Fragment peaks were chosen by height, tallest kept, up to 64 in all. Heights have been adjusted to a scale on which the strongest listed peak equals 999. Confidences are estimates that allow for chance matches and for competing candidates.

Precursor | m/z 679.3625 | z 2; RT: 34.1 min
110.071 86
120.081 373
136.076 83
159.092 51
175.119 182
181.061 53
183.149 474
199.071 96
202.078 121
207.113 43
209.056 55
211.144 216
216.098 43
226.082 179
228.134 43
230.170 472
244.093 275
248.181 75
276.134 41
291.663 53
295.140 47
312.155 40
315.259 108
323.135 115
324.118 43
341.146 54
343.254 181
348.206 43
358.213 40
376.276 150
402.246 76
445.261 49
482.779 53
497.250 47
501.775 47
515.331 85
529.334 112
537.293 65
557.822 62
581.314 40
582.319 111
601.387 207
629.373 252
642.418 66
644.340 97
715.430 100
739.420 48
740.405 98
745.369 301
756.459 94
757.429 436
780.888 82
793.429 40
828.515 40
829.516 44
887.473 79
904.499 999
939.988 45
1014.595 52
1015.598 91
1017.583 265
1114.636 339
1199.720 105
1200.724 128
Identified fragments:
120.081	Imm-F
175.119	y1
183.149	int. PL-CO
211.144	int. PL
216.098	a2
226.082	b2-H2O
228.134	int. NL
244.093	b2
276.134	int. FQ
323.135	b3-H2O
324.118	b3-NH3
341.146	b3
358.213	int. PLF
402.246	y3
515.331	y4
557.822	y9^2
629.373	y5
740.405	y6-NH3
757.429	y6
887.473	y7-NH3
904.499	y7
1017.583	y8
1114.636	y9
Suggested sequence: ENPLFQNLNLR
Confidence: confident
Error: -3.3 ppm; Explained intensity: 56%; Bonds covered: 8 of 10; Protein: ABC transporter ATP-binding protein (EU348_15370, A0A411DQ50)

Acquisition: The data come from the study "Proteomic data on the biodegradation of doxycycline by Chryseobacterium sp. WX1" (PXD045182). The sample is from Chryseobacterium sp. P567. The proteins had been digested by trypsin. Recorded with HCD fragmentation (instrument: Orbitrap Exploris 480).